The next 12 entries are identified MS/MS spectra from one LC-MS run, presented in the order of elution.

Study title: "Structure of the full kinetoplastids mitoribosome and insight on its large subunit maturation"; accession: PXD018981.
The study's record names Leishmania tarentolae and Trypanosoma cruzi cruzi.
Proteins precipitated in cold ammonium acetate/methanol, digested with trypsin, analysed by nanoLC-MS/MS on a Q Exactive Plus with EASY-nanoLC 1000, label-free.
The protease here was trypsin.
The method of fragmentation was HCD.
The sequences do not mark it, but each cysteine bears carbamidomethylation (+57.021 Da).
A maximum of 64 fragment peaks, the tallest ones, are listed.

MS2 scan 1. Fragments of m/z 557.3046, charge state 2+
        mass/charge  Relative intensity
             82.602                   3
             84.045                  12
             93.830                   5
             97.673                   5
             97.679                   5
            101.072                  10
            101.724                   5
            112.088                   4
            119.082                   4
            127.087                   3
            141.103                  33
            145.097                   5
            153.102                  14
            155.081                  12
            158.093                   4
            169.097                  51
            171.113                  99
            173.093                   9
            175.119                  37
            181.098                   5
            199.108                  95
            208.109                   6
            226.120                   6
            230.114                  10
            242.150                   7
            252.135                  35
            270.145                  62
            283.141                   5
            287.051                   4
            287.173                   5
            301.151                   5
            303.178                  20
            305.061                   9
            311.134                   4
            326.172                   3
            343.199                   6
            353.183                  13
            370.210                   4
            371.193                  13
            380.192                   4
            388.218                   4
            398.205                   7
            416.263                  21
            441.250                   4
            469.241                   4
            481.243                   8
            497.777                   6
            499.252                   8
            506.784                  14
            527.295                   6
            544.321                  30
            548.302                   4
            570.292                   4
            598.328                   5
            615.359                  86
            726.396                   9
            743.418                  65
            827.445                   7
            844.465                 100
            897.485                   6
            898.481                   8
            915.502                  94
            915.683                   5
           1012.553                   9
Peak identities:
y1 +R: 175.119
y2 +Q: 303.178
y3 +L: 416.263
y4 +Q: 544.321
y5 +A: 615.359
y6 +Q: 743.418
y7 +T: 844.465
y8 +A: 915.502
y9 +P: 1012.553
y9(2+): 506.784
b2 +TP: 199.108
b3 +A: 270.145
b4 +T: 371.193
b5 +Q: 499.252
b6 +A: 570.292
y1-17: 158.093
y4-17: 527.295
y5-17: 598.328
y6-17: 726.396
y7-17: 827.445
y8-18: 897.485
y8-17: 898.481
y9-18(2+): 497.777
b2-18: 181.098
b3-18: 252.135
b4-18: 353.183
b5-18: 481.243
a2: 171.113
a3: 242.150
a4: 343.199
precursor-18(2+): 548.302
int. PA-28: 141.103
int. AT-28: 145.097
int. AT-18: 155.081
int. PA: 169.097
int. AT: 173.093
int. TQ: 230.114
int. ATQ-18: 283.141
int. ATQ: 301.151
int. QLQ: 370.210
int. PATQ: 398.205
int. QAQL: 441.250
int. PATQA: 469.241
imm(Q-17): 84.045
imm(Q): 101.072
imm(R-17): 112.088
Top candidate: TPATQAQLQR
Match confidence: 0.99

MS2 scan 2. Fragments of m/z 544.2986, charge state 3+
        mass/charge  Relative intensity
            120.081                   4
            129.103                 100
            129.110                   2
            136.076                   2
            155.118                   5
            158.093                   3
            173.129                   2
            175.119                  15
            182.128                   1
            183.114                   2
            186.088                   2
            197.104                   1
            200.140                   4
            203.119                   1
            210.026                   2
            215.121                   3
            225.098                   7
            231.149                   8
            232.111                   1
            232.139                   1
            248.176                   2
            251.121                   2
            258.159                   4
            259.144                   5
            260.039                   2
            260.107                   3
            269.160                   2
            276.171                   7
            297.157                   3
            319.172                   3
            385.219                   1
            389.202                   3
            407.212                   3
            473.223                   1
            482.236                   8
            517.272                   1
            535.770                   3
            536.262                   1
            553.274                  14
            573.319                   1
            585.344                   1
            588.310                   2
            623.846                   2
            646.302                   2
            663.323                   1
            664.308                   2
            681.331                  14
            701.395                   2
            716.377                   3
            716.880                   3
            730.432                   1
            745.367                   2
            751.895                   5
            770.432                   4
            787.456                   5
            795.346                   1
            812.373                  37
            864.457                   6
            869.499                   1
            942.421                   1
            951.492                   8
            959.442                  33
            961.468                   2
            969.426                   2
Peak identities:
y1 +R: 175.119
y7: 730.432
y8 +G: 787.456
y11(2+) +CVV: 573.319
y12(2+) +T: 623.846
y14(2+) +NA: 716.377
y15(2+) +A: 751.895
b2 +KA: 200.140
b4 +NA: 385.219
b6 +TC: 646.302
b7 +V: 745.367
y1-17: 158.093
y5-17: 585.344
y8-17: 770.432
y9-17: 869.499
b2-18: 182.128
b2-17: 183.114
b3-17: 297.157
y14(2+) 13C: 716.880
Top candidate: KANATCVVGGASAIRR
Match confidence: 0.90
Likely co-fragmented peptide: KFMQAYSGR [z=2] - y2 232.139, b2 276.171, y3 319.172, b3 407.212, y4 482.236, y5 553.274, y6 681.331, y7 812.373, y8 959.442

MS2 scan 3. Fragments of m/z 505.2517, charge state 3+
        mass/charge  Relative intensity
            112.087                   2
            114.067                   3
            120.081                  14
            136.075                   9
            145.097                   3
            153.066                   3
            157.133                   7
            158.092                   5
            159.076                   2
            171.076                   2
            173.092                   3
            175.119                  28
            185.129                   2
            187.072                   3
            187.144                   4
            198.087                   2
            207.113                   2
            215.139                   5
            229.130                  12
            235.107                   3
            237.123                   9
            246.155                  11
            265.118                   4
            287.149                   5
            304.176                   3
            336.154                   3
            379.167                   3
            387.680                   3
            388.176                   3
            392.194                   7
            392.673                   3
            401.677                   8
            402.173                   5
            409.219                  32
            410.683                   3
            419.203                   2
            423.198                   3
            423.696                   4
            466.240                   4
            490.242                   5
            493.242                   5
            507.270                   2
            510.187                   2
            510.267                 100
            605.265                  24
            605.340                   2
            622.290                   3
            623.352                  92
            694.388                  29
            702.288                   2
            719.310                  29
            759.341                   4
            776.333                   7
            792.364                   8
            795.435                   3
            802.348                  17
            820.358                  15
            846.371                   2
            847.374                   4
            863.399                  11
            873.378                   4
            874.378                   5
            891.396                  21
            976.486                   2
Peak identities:
y1 +R: 175.119
y2 +A: 246.155
y3 +Y: 409.219
y4 +T: 510.267
y5 +I: 623.352
y6 +A: 694.388
y7 +T: 795.435
b2 +FR: 304.176
b3 +D: 419.203
b4 +A: 490.242
b5 +D: 605.265
b6 +N: 719.310
b7 +T: 820.358
b7(2+): 410.683
b8 +A: 891.396
y1-17: 158.092
y2-17: 229.130
y3-17: 392.194
y4-17: 493.242
y5-18: 605.340
b2-17: 287.149
b3-17: 402.173
b6-17: 702.288
b7-18: 802.348
b7-18(2+): 401.677
b8-18: 873.378
a7: 792.364
a8: 863.399
int. TA-28: 145.097
int. AI-28: 157.133
int. DA-28: 159.076
int. TA: 173.092
int. AI: 185.129
int. DA: 187.072
int. IT-28: 187.144
int. YA-28: 207.113
int. IT: 215.139
int. YA: 235.107
int. TY-28: 237.123
int. TY: 265.118
int. TYA: 336.154
imm(R-17): 112.087
imm(F): 120.081
imm(Y): 136.075
Top candidate: FRDADNTAITYAR
Match confidence: 0.99

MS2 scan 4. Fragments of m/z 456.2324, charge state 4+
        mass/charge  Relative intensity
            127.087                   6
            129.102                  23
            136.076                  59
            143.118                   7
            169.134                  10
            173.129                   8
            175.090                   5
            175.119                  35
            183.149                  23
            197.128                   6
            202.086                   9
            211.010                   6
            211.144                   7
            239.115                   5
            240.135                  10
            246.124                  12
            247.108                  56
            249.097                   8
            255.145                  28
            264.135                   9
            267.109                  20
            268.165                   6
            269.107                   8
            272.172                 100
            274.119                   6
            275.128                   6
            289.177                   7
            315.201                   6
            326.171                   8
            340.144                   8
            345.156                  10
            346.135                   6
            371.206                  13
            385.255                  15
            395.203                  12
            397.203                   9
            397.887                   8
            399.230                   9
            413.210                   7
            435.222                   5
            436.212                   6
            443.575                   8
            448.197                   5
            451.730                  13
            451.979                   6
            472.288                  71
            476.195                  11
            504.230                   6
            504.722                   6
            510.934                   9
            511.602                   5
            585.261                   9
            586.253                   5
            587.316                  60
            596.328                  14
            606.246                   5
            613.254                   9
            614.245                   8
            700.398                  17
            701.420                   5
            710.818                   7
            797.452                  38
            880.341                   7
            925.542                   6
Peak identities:
y1 +R: 175.119
y2 +P: 272.172
y3 +L: 385.255
y4 +S: 472.288
y5 +D: 587.316
y6 +L: 700.398
y7 +P: 797.452
y7(2+): 399.230
y8 +K: 925.542
y10(2+) +HE: 596.328
y10(3+): 397.887
y11(3+) +H: 443.575
y13(3+) +AM: 510.934
y2-17: 255.145
b2-18: 274.119
b3-18: 345.156
b4-18: 476.195
b5-18: 613.254
b5-17: 614.245
b7-17: 880.341
b8-18(2+): 504.230
b8-17(2+): 504.722
b12-17(2+): 710.818
a2: 264.135
precursor-18(4+): 451.730
precursor-17(4+): 451.979
int. PL-28: 183.149
int. PL: 211.144
int. HE-28: 239.115
int. HE-18: 249.097
int. HE: 267.109
int. MH: 269.107
int. PLD: 326.171
int. AMH: 340.144
int. HEK: 395.203
imm(Y): 136.076
Top candidate: QYAMHHEKPLDSLPR
Match confidence: 0.99

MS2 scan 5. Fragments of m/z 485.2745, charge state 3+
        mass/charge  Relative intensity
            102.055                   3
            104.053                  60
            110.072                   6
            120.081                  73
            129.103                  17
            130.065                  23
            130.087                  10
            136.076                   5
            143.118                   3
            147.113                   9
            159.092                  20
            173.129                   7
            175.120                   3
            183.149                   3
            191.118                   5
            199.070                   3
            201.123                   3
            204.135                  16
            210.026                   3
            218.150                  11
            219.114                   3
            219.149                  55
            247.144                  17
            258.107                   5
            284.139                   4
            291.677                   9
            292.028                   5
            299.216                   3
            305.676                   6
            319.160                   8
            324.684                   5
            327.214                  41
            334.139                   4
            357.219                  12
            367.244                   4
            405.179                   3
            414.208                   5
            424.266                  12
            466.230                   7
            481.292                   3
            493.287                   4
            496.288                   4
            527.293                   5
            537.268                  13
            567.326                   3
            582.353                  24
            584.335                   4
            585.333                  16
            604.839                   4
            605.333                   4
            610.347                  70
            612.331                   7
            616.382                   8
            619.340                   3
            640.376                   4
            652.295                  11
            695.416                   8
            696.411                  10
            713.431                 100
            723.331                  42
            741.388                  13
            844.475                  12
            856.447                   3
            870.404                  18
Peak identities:
y1 +K: 147.113
y2 +A: 218.150
y5 +LRE: 616.382
y6 +P: 713.431
y6(2+): 357.219
y7 +M: 844.475
b3 +RVA: 327.214
b4 +P: 424.266
b5 +W: 610.347
b5(2+): 305.676
b6 +M: 741.388
y1-18: 129.103
y1-17: 130.087
y2-17: 201.123
y6-18: 695.416
y6-17: 696.411
b2-17(2+): 120.081
a3: 299.216
a5: 582.353
int. PW: 284.139
int. PLR: 367.244
int. PLRE: 496.288
int. PLREA: 567.326
imm(E): 102.055
imm(M): 104.053
imm(W): 159.092
Top candidate: RVAPWMPLREAK
Match confidence: 0.99
Likely co-fragmented peptide: VFADAFDGK [z=2] - y2 204.135, b2 247.144, y3 319.160, y4 466.230, y5 537.268, y6 652.295, y7 723.331, y8 870.404

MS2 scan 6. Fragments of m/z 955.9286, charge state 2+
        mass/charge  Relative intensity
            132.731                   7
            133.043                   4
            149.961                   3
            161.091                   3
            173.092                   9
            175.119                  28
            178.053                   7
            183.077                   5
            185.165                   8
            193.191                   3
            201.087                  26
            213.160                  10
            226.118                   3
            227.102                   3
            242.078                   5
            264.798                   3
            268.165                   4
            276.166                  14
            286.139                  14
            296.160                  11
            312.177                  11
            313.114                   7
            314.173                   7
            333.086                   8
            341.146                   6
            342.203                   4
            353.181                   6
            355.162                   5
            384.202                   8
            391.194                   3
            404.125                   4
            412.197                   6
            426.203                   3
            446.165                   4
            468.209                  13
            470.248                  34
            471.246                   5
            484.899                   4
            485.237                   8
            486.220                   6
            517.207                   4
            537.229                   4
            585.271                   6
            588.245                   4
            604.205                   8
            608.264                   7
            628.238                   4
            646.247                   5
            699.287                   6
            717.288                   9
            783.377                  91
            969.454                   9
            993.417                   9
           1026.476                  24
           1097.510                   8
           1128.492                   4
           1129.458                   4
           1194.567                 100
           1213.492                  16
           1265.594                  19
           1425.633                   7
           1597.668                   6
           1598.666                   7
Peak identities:
y1 +R: 175.119
y2 +H: 312.177
y4 +SA: 470.248
y5 +D: 585.271
y7 +PT: 783.377
y8 +W: 969.454
y9 +G: 1026.476
y10 +A: 1097.510
y11 +P: 1194.567
y12 +A: 1265.594
y13 +C: 1425.633
y15 +GD: 1597.668
b2 +EA: 201.087
b3 +L: 314.173
b5 +GD: 486.220
b6 +C: 646.247
b7 +A: 717.288
b11: 1128.492
b2-18: 183.077
b3-18: 296.160
b4-18: 353.181
b5-18: 468.209
b6-18: 628.238
b7-18: 699.287
a2: 173.092
int. PAG: 226.118
int. LGD: 286.139
int. GDC: 333.086
int. GDCA: 404.125
int. PAGW: 412.197
imm(C(cam)): 133.043
y15 13C: 1598.666
Top candidate: EALGDCAPAGWPTDSAHR
Match confidence: 0.99

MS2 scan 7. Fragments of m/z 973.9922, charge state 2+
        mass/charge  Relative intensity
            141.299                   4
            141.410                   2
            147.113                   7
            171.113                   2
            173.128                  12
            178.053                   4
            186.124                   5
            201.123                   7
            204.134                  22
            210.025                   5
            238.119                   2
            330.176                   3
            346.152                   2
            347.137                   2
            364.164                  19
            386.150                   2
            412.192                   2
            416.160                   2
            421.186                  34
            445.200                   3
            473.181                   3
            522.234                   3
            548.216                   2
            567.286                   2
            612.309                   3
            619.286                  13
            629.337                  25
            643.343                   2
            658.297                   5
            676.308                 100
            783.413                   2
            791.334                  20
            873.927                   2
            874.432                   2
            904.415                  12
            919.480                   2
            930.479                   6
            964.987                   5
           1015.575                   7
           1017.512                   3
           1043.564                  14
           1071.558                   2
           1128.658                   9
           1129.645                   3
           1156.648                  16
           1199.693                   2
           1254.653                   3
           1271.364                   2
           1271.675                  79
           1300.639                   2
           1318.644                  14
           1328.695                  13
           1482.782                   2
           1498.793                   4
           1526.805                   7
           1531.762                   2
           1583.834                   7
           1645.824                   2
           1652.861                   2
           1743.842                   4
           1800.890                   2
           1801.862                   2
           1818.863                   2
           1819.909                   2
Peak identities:
y1 +K: 147.113
y2 +G: 204.134
y3 +C: 364.164
y4 +G: 421.186
y5 +T: 522.234
y6 +P: 619.286
y7 +G: 676.308
y8 +D: 791.334
y9 +I: 904.415
y10 +I: 1017.512
y13 +PGF: 1318.644
y15 +GR: 1531.762
y16 +N: 1645.824
y17(2+) +T: 873.927
b2 +SL: 201.123
b6: 629.337
b8 +PG: 783.413
b9 +F: 930.479
b10 +I: 1043.564
b11 +I: 1156.648
b12 +D: 1271.675
b13 +G: 1328.695
b15 +PT: 1526.805
b16 +G: 1583.834
b17 +C: 1743.842
b18 +G: 1800.890
y2-18: 186.124
y3-18: 346.152
y3-17: 347.137
y7-18: 658.297
y13-18: 1300.639
b6-17: 612.309
b12-17: 1254.653
a2: 173.128
a10: 1015.575
a11: 1128.658
a15: 1498.793
precursor-18(2+): 964.987
int. PTGC: 416.160
int. PTGCG: 473.181
int. PGFIID: 643.343
y17(2+) 13C: 874.432
Top candidate: SLTNGRPGFIIDGPTGCGK
Match confidence: 0.99

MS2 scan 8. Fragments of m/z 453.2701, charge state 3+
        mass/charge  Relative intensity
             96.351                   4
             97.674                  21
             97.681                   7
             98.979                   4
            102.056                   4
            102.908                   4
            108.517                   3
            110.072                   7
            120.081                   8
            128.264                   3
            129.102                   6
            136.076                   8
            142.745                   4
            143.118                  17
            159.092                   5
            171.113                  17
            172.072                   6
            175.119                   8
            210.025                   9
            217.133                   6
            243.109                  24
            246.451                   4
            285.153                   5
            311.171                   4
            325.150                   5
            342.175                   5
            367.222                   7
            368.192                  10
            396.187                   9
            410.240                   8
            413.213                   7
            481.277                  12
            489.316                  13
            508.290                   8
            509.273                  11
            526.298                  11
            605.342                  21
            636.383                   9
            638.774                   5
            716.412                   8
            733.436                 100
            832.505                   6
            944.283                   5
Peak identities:
y4: 489.316
y5 +F: 636.383
y6 +P: 733.436
y6(2+): 367.222
y7 +V: 832.505
b2 +LG: 171.113
b6: 526.298
y1-18: 129.102
y6-17: 716.412
b6-18: 508.290
b6-17: 509.273
a2: 143.118
int. GN: 172.072
int. GNA: 243.109
int. LGN: 285.153
int. GLGN: 342.175
imm(F): 120.081
Top candidate: LGLGNAVPFSVRK
Match confidence: 0.90

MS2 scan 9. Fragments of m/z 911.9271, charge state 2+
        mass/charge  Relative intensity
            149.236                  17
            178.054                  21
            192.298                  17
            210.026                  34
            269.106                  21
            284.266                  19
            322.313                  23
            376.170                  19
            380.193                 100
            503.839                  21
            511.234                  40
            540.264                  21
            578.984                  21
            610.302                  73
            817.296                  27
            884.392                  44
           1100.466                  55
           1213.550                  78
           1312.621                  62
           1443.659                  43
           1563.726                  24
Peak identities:
y4: 540.264
y8: 884.392
y10 +TD: 1100.466
y11 +L: 1213.550
y12 +V: 1312.621
y13 +M: 1443.659
b3 +LEH: 380.193
b4 +M: 511.234
b5 +V: 610.302
int. HM: 269.106
Top candidate: LEHMVLTDASADMFSR
Match confidence: 0.90

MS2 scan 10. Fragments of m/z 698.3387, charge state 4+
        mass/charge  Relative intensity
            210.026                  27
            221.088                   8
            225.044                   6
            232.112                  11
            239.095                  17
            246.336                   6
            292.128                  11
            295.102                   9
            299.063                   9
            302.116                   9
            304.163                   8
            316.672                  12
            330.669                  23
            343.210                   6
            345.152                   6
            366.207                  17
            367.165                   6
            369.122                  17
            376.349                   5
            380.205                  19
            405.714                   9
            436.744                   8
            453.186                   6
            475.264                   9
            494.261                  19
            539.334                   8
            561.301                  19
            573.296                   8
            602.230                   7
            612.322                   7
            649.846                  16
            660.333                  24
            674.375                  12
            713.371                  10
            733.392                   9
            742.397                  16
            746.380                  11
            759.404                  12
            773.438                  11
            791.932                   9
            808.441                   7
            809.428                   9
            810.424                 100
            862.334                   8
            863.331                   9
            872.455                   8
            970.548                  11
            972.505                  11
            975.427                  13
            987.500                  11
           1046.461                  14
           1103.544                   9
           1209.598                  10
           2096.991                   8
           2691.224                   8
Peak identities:
y4: 475.264
y5 +H: 612.322
y6 +T: 713.371
y7 +P: 810.424
y7(2+): 405.714
y11: 1209.598
b5: 660.333
b5(2+): 330.669
b6 +V: 759.404
b6(2+): 380.205
b7(2+) +L: 436.744
b8(2+) +D: 494.261
y3-18: 343.210
Top candidate: HRTQHVLDWMNYDGNLPTHNSVR
Match confidence: 0.90

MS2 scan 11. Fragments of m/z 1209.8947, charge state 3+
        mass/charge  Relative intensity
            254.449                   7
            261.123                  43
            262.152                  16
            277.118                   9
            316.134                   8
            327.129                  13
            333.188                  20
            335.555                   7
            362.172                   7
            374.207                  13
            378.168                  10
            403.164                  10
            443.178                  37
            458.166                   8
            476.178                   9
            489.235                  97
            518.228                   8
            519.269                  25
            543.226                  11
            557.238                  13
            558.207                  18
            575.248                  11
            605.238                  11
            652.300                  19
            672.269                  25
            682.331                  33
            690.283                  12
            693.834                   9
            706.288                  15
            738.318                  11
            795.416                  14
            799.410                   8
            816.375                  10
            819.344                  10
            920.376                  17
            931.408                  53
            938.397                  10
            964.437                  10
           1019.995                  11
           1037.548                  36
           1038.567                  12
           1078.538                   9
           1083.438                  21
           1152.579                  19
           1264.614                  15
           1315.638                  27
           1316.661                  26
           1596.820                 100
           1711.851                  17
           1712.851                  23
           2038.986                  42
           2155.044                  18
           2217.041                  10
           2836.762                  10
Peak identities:
y2 +SR: 262.152
y3 +A: 333.188
y4 +W: 519.269
y5 +Y: 682.331
y6 +L: 795.416
y8 +NK: 1037.548
y9 +D: 1152.579
y10 +Y: 1315.638
y13 +PAL: 1596.820
y14 +D: 1711.851
y17 +PTE: 2038.986
y17(2+): 1019.995
b4: 403.164
b7 +GTE: 690.283
b9 +FT: 938.397
b6-18: 543.226
b7-18: 672.269
b8-18: 819.344
b9-18: 920.376
b10-18: 1083.438
int. YP: 261.123
int. EF: 277.118
int. TYP: 362.172
int. PYI: 374.207
int. TEF: 378.168
int. DPTE: 443.178
int. PYID: 489.235
y14 13C: 1712.851
Top candidate: DVMGGTEFTYPYIDPTEDPALYDNKLYWASR
Match confidence: 0.90

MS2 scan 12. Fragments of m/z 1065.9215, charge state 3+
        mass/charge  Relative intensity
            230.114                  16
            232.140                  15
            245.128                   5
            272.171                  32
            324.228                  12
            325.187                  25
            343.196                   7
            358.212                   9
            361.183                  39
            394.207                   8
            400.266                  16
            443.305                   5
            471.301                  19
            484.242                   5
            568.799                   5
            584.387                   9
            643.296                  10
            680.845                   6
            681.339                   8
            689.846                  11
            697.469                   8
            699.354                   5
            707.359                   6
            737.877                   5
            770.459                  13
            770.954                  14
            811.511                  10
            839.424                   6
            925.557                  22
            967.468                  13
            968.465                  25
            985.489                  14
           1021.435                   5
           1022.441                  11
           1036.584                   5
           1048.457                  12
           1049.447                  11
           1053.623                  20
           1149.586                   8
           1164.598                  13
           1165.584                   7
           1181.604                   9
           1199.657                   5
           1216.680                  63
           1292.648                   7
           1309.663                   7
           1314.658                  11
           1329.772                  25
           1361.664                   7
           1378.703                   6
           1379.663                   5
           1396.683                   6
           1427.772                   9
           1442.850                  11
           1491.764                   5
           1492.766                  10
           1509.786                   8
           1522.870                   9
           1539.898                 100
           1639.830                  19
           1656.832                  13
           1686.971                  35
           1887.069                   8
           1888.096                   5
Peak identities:
y2 +PR: 272.171
y3 +K: 400.266
y4 +A: 471.301
y5 +L: 584.387
y6 +L: 697.469
y7 +N: 811.511
y8 +N: 925.557
y9 +Q: 1053.623
y10 +Y: 1216.680
y11 +I: 1329.772
y12 +L: 1442.850
y13 +P: 1539.898
y13(2+): 770.459
y14 +F: 1686.971
y16 +SI: 1887.069
b2 +QT: 230.114
b3 +I: 343.196
b8: 985.489
b10 +PV: 1181.604
b11 +Q: 1309.663
b12 +S: 1396.683
b13 +I: 1509.786
b14 +F: 1656.832
y9-17: 1036.584
y10-17: 1199.657
y13-17: 1522.870
b3-18: 325.187
b6-17: 707.359
b8-18: 967.468
b8-17: 968.465
b8-18(2+): 484.242
b10-17: 1164.598
b11-17: 1292.648
b12-18: 1378.703
b12-17: 1379.663
b12-18(2+): 689.846
b13-18: 1491.764
b13-17: 1492.766
b14-17: 1639.830
int. PF: 245.128
int. PLI: 324.228
int. IPF: 358.212
int. PFHFN: 643.296
y13(2+) 13C: 770.954
Top candidate: QTIPFHFNPVQSIFPLIYQNNLLAKPR
Match confidence: 0.99